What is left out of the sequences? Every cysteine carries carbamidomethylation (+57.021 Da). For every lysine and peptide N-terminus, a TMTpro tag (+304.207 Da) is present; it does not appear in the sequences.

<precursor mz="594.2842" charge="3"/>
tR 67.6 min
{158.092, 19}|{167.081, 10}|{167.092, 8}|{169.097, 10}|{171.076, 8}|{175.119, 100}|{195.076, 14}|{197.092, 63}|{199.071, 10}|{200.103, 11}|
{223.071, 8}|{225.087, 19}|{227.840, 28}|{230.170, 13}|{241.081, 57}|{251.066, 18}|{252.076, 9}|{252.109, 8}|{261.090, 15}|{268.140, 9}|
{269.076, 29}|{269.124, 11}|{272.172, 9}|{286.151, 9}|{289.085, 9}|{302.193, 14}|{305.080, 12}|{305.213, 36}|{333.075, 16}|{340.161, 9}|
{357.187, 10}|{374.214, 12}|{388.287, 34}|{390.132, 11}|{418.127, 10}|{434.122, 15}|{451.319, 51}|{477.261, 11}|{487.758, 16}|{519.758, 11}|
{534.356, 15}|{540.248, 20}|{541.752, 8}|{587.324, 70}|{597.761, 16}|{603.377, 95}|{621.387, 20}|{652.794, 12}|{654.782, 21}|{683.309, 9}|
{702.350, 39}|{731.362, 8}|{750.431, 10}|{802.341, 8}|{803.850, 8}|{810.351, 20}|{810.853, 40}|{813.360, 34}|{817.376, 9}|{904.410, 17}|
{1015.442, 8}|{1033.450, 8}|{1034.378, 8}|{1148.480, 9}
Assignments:
- y1, 175.119
- y3, 374.214
- y6, 587.324
- y7, 702.350
- y8, 817.376
- y9, 904.410
- y10, 1033.450
- y11, 1148.480
- y12²⁺, 652.794
- b2, 477.261
- b7²⁺, 540.248
- b8²⁺, 597.761
- b10²⁺, 654.782
- y1-NH3, 158.092
- y2-NH3, 286.151
- y3-NH3, 357.187
- y10-H2O, 1015.442
- b4-NH3, 731.362
- whole tag, 305.213
Peptide matches:
* GDRDESDDGGVAQR (99%)
Precursor error: -0.0 ppm
Intensity explained: 34%
Cleavages seen: 10 of 13
Source protein: Centrosomal protein of 170 kDa protein B (CEP170B, Q9Y4F5)
Species: Homo sapiens
Observed mass: 1779.831 Da

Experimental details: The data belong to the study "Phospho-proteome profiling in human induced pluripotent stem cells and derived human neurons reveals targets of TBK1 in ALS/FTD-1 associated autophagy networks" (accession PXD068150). The sample analysed here came from Homo sapiens. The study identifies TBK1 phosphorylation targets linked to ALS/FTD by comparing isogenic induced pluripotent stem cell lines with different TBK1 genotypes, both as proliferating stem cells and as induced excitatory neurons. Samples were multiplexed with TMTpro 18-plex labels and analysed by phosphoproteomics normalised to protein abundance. Experimental condition: method: TMTpro 18-plex, Orbitrap HCD MS2. Proteins were proteolysed with trypsin. How were the ions fragmented? By HCD.